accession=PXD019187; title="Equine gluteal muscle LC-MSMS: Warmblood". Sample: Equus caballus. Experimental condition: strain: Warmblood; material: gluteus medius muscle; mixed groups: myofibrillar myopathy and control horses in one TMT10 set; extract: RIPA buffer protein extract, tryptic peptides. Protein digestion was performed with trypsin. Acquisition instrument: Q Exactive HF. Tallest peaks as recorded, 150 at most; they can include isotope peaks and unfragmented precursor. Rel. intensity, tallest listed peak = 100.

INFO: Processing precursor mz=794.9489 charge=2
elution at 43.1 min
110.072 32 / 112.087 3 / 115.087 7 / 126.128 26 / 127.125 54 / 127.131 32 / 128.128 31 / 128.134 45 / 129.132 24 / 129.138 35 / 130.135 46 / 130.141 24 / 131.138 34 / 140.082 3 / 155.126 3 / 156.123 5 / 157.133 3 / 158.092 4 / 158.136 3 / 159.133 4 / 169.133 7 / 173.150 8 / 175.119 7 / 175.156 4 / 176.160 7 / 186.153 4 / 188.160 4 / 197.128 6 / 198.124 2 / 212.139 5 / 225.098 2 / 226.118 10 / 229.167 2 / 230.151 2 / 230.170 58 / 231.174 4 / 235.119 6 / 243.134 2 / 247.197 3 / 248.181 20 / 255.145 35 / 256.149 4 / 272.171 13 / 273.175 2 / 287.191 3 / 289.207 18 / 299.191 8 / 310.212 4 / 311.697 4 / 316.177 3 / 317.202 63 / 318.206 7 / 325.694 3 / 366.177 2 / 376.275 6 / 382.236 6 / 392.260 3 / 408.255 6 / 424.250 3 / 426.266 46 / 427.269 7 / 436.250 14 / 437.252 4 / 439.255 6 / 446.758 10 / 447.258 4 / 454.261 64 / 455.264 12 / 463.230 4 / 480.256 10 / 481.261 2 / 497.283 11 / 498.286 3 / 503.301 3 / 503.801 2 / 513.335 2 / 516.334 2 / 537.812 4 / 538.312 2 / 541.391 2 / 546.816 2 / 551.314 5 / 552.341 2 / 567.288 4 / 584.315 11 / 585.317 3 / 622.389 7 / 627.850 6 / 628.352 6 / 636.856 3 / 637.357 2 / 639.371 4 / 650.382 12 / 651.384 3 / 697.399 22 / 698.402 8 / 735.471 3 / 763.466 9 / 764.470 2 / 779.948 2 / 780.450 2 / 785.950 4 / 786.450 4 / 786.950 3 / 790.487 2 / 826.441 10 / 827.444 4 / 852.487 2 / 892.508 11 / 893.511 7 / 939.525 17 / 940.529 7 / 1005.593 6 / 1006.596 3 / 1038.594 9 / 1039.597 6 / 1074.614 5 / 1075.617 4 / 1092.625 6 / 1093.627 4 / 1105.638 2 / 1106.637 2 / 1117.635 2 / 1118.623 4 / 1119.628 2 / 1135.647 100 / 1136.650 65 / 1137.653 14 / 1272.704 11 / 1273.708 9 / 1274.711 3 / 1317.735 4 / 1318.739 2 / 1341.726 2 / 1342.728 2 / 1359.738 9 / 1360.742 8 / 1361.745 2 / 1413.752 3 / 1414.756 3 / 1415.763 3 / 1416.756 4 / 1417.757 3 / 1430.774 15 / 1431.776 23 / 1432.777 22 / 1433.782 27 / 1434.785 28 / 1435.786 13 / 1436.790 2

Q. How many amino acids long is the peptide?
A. 12 residues long.

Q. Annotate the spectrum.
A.
| m/z | ion |
|---|---|
| 175.119 | y1 +R |
| 272.171 | y2 +P |
| 497.283 | y4 +PQ |
| 584.315 | y5 +S |
| 697.399 | y6 +L |
| 826.441 | y7 +E |
| 939.525 | y8 +L |
| 1038.594 | y9 +V |
| 1135.647 | y10 +P |
| 1272.704 | y11 +H |
| 636.856 | y11^2 |
| 317.202 | b1 +[TMT6plex]-S |
| 454.261 | b2 +H |
| 551.314 | b3 +P |
| 650.382 | b4 +V |
| 763.466 | b5 +L |
| 892.508 | b6 +E |
| 446.758 | b6^2 |
| 1005.593 | b7 +L |
| 503.301 | b7^2 |
| 1092.625 | b8 +S |
| 546.816 | b8^2 |
| 1317.735 | b10 +PQ |
| 158.092 | y1-NH3 |
| 255.145 | y2-NH3 |
| 480.256 | y4-NH3 |
| 567.288 | y5-NH3 |
| 1117.635 | y10-H2O |
| 1118.623 | y10-NH3 |
| 627.850 | y11-H2O^2 |
| 436.250 | b2-H2O |
| 1074.614 | b8-H2O |
| 537.812 | b8-H2O^2 |
| 289.207 | a1 |
| 426.266 | a2 |
| 622.389 | a4 |
| 735.471 | a5 |
| 785.950 | precursor-H2O^2 |
| 169.133 | internal PV-CO |
| 197.128 | internal PV |
| 198.124 | internal PQ-CO |
| 226.118 | internal PQ |
| 235.119 | internal HP |
| 243.134 | internal LE |
| 310.212 | internal PVL |
| 439.255 | internal PVLE |
| 552.341 | internal PVLEL |
| 639.371 | internal PVLELS |
| 110.072 | immonium H |
| 112.087 | immonium R-NH3 |
| 230.170 | intact tag |
| 126.128 | reporter ion |
| 127.125 | reporter ion |
| 127.131 | reporter ion |
| 128.128 | reporter ion |
| 128.134 | reporter ion |
| 129.132 | reporter ion |
| 129.138 | reporter ion |
| 130.135 | reporter ion |
| 130.141 | reporter ion |
| 131.138 | reporter ion |
| 231.174 | intact tag 13C |
| 256.149 | y2-NH3 13C |
| 273.175 | y2 13C |
| 318.206 | b1 13C |
| 427.269 | a2 13C |
| 437.252 | b2-H2O 13C |
| 447.258 | b6^2 13C |
| 455.264 | b2 13C |
| 481.261 | y4-NH3 13C |
| 498.286 | y4 13C |
| 503.801 | b7^2 13C |
| 538.312 | b8-H2O^2 13C |
| 585.317 | y5 13C |
| 628.352 | y11-H2O^2 13C |
| 637.357 | y11^2 13C |
| 651.384 | b4 13C |
| 698.402 | y6 13C |
| 764.470 | b5 13C |
| 786.450 | precursor-H2O^2 13C |
| 786.950 | precursor-H2O^2 13C2 |
| 827.444 | y7 13C |
| 893.511 | b6 13C |
| 940.529 | y8 13C |
| 1006.596 | b7 13C |
| 1039.597 | y9 13C |
| 1075.617 | b8-H2O 13C |
| 1093.627 | b8 13C |
| 1119.628 | y10-NH3 13C |
| 1136.650 | y10 13C |
| 1137.653 | y10 13C2 |
| 1273.708 | y11 13C |
| 1274.711 | y11 13C2 |
| 1318.739 | b10 13C |

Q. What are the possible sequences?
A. [TMT6plex]-SHPVLELSPQPR
Conf.: firm, 99%
Other contenders: none

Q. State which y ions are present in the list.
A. y1, y2, y4, y5, y6, y7, y8, y9, y10 and y11.

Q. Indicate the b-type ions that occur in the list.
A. b1, b2, b3, b4, b5, b6, b7, b8 and b10.

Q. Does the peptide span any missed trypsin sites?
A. Zero missed sites.